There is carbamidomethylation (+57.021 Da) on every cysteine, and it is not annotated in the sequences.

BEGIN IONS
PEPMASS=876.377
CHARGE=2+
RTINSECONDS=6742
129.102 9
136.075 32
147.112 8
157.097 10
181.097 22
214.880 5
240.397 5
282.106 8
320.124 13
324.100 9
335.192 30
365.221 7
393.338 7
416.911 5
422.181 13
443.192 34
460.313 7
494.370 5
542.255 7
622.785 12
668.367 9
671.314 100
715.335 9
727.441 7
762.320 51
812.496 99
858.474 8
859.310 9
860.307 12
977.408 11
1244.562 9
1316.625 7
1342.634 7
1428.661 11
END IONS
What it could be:
1. YCSPPGLSQPAGDCSR: highly likely, 90%
PTMs: only the fixed ones
Chemical formula: C71H110N22O26S2
Theoretical neutral mass: 1750.7403 Da
Assigned peaks: {"y3": 422.181, "y7": 762.320, "y9": 977.408, "y12": 1244.562, "y12(2+)": 622.785, "y13(2+)": 671.314, "y14": 1428.661, "b2": 324.100, "Imm-Y": 136.075}

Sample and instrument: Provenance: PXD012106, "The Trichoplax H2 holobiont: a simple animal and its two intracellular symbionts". organism=Trichoplax sp. H2. Enzymatic digestion was performed using trypsin. Acquisition details: instrument Q Exactive, fragmentation HCD.